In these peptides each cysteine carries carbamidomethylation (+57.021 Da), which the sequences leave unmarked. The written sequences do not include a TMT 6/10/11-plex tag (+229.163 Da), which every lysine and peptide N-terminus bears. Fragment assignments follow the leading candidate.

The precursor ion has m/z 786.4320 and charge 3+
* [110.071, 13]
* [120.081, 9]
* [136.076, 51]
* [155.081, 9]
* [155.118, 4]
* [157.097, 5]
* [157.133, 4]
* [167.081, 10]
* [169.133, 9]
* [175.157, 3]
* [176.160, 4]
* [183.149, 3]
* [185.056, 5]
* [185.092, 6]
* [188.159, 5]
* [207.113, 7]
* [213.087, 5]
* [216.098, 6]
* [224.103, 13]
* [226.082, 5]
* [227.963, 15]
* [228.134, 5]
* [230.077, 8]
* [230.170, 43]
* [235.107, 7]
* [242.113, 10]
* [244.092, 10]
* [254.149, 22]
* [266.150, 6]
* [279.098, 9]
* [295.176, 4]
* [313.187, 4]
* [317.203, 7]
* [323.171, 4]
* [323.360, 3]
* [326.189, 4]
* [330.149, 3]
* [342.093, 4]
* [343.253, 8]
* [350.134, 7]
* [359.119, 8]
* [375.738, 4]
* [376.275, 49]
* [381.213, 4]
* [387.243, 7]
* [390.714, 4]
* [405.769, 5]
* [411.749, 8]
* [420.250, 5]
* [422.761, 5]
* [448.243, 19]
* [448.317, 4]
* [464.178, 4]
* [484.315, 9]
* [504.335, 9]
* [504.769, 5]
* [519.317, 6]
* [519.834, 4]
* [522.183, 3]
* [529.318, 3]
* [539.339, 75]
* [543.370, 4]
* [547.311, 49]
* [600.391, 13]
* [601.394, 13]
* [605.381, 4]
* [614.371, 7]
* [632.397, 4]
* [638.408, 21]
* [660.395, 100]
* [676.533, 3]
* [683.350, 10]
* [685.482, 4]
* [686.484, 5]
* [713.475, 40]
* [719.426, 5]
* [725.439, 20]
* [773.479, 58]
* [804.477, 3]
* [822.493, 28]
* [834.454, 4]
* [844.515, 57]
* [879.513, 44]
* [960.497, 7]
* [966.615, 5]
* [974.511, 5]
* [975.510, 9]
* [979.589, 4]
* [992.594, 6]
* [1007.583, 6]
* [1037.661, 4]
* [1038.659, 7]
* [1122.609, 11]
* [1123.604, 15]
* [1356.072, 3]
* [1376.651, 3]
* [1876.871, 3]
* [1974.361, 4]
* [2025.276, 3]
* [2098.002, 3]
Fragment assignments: Y immonium = 136.076 | internal GP = 155.081 | internal PS-CO = 157.097 | internal PS-H2O = 167.081 | internal PS = 185.092 | internal AY-CO = 207.113 | internal NE-CO = 216.098 | internal GPS-H2O = 224.103 | internal NE-H2O = 226.082 | internal DN = 230.077 | intact tag = 230.170 | internal AY = 235.107 | internal GPS = 242.113 | internal NE = 244.092 | internal YD = 279.098 | b1 = 317.203 | internal AYD = 350.134 | internal DNE = 359.119 | y1 = 376.275 | y5²⁺ = 411.749 | a2 = 420.250 | b2 = 448.243 | internal AYDN = 464.178 | a3 = 519.317 | internal YDNE = 522.183 | y2 = 539.339 | b3 = 547.311 | a4 = 632.397 | y3 = 638.408 | b4 = 660.395 | y4 = 725.439 | b5 = 773.479 | y5-H2O = 804.477 | y5 = 822.493 | b6 = 844.515 | y6 = 879.513 | a7 = 979.589 | y7 = 992.594 | b7 = 1007.583 | b8 = 1122.609 | b8+i = 1123.604
Sequence: SMVLIAYDNEIGPSVYK (secure, 99%)
Modifications: only the fixed ones | Molecular formula: C102[13C]8H175N21[15N]2O31S | Share of listed intensity explained: 68% | Backbone bonds with an ion: 15 of 16 | Protein match: Proteasome subunit alpha type-6 (Prosalpha1, Q9XZJ4) | Termini: one end was not made by the enzyme

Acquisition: organism=Drosophila melanogaster. Enzyme used for proteolysis: trypsin. Mass spectrometer Orbitrap Fusion, fragmentation HCD.